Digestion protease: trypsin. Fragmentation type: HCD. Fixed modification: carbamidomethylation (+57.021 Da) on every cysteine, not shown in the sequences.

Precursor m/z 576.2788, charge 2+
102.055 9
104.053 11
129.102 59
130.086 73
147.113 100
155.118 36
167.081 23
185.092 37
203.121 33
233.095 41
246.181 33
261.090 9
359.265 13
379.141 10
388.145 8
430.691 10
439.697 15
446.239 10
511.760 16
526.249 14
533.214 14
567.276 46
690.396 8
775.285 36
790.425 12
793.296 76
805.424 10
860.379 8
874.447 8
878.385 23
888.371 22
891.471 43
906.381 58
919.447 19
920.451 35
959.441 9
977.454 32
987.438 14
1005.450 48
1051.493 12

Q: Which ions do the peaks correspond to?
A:
m/z 147.11: y1 +K
m/z 246.18: y2 +V
m/z 359.27: y3 +I
m/z 790.43: y6 +CRD
m/z 891.47: y7 +T
m/z 446.24: y7++
m/z 511.76: y8++ +M
m/z 261.09: b2 +EM
m/z 793.30: b6
m/z 906.38: b7 +I
m/z 1005.45: b8 +V
m/z 129.10: y1-H2O
m/z 130.09: y1-NH3
m/z 874.45: y7-NH3
m/z 775.29: b6-H2O
m/z 388.15: b6-H2O++
m/z 888.37: b7-H2O
m/z 987.44: b8-H2O
m/z 102.06: a1
m/z 233.10: a2
m/z 878.39: a7
m/z 977.45: a8
m/z 567.28: parent-H2O++
m/z 533.21: internal-TCRD
m/z 104.05: immonium M

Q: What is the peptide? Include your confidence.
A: EMTCRDIVK, probability 99%

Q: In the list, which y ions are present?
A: y1, y2, y3, y6, y7 and y8.

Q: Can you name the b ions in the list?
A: b2, b6, b7 and b8.